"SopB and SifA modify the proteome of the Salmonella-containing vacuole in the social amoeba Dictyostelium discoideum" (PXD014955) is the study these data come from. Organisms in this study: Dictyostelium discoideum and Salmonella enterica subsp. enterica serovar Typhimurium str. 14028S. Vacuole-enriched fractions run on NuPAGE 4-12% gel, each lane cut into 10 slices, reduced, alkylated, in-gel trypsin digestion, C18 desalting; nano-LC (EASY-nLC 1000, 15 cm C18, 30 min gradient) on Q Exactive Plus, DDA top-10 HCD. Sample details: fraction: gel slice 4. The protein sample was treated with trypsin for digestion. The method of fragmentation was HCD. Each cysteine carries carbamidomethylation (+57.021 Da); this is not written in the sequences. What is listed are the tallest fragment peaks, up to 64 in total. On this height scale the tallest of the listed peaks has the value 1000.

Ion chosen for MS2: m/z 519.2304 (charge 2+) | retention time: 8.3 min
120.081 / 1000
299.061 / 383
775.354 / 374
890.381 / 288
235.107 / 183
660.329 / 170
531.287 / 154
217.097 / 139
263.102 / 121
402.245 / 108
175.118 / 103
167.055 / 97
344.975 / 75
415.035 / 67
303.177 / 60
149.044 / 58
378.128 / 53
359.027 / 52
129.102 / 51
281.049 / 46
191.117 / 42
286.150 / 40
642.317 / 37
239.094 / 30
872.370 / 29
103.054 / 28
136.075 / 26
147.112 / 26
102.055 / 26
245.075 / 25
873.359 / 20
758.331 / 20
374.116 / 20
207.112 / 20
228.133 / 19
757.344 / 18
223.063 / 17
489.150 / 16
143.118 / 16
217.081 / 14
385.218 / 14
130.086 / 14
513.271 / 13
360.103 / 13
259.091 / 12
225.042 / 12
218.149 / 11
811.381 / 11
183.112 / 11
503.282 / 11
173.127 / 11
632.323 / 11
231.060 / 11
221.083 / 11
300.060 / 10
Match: FDDEEVQR [firm]
Modified residues: none
Molecular formula: C43H64N12O18
Theoretical neutral mass: 1036.4462 Da
Share of listed intensity explained: 69%
Cleavages seen: 7 of 7
From protein: Luminal-binding protein 2 (bip2, Q8T869)
Protein positions: 106-113
Taxon: Dictyostelium discoideum
Observed mass: 1036.446 Da
Order taken from the database: none
Fragment assignments:
y1 175.118
y2 303.177
y3 402.245
y4 531.287
y5 660.329
y6 775.354
y7 890.381
b2 263.102
b3 378.128
y2-NH3 286.150
y3-NH3 385.218
y4-H2O 513.271
y5-H2O 642.317
y6-H2O 757.344
y6-NH3 758.331
y7-H2O 872.370
y7-NH3 873.359
a2 235.107
int(DE-CO) 217.081
int(VQ) 228.133
int(DD) 231.060
int(DE) 245.075
int(EE) 259.091
int(DDE) 360.103
int(DEE) 374.116
immonium E 102.055
immonium F 120.081